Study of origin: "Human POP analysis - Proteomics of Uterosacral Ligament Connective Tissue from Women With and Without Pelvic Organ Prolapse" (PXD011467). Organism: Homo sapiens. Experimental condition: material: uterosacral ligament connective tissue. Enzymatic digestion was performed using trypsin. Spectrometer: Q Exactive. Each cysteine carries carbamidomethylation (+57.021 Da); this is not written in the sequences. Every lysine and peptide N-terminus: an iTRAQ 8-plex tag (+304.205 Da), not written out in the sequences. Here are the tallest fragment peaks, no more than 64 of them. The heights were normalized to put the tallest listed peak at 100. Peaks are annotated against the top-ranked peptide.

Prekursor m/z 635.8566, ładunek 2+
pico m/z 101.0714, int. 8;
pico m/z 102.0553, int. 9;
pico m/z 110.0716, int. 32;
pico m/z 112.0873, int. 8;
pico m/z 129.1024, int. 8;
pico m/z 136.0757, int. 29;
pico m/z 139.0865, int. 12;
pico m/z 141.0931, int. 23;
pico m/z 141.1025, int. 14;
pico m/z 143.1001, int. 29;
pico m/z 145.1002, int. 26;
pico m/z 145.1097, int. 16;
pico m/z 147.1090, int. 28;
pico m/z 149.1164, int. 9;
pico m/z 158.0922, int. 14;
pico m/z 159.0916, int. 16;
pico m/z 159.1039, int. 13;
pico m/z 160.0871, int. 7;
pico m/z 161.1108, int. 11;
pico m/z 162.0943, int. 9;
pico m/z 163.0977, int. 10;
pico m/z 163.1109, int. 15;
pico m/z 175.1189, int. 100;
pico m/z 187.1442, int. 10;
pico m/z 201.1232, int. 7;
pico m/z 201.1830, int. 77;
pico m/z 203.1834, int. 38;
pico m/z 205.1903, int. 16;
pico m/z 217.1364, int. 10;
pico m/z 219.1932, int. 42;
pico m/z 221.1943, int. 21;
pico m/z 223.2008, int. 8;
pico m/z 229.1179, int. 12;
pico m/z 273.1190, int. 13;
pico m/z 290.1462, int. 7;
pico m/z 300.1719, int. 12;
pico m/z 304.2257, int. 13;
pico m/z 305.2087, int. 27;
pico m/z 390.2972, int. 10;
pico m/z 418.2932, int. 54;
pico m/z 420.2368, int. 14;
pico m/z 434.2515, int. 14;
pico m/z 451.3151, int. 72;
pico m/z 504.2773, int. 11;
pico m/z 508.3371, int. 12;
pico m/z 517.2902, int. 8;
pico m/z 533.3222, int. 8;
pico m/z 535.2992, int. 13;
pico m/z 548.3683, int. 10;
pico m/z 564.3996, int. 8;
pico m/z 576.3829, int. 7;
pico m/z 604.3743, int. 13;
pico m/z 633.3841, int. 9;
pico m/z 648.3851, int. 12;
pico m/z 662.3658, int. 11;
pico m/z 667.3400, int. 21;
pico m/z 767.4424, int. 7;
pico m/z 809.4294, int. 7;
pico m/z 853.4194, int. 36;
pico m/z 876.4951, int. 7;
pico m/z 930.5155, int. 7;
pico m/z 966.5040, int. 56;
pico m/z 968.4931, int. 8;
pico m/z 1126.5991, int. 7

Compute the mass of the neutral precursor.
Result 1269.699 Da; calc: (m/z − 1.00728) × 2.

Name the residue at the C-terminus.
Arginine [R].

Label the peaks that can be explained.
175.1189	y1
290.1462	y2
504.2773	y4
667.3400	y5
853.4194	y6
418.2932	b1
604.3743	b2
767.4424	b3
158.0922	y1-NH3
273.1190	y2-NH3
390.2972	a1
576.3829	a2
112.0873	immonium R-NH3
136.0757	immonium Y
159.0916	immonium W

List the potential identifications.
{"LWYTLDR": 0.95}

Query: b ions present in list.
b1, b2 and b3.